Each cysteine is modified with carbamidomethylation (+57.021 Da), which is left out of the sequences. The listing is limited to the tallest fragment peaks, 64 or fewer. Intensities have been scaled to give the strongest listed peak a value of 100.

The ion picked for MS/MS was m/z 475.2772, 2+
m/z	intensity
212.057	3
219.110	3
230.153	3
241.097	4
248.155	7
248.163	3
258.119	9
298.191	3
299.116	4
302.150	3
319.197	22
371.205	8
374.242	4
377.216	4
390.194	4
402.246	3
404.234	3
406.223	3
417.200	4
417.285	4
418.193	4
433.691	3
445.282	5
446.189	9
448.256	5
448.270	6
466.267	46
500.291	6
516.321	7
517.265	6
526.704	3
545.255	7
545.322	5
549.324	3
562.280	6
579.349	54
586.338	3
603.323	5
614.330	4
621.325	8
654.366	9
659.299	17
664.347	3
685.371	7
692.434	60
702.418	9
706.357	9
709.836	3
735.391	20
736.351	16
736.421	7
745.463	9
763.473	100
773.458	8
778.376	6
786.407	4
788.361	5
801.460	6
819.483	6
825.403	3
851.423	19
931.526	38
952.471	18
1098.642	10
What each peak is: 248.163 = y2; 319.197 = y3; 466.267 = y4; 579.349 = y5; 692.434 = y6; 763.473 = y7; 258.119 = b2; 371.205 = b3; 230.153 = y2-H2O; 448.256 = y4-H2O; 745.463 = y7-H2O; 374.242 = int. ILF; 445.282 = int. AILF
Peptide call: WAILFATK [99%]
Molecular formula: C48H72N10O10; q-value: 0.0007; Residues whose order the peaks leave open: T7-K8

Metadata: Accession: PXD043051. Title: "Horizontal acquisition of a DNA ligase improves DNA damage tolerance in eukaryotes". Organism: Adineta vaga. Experimental condition: material: whole animal soluble protein extract. The digest was prepared with trypsin. Mass spectrometer used: timsTOF Pro.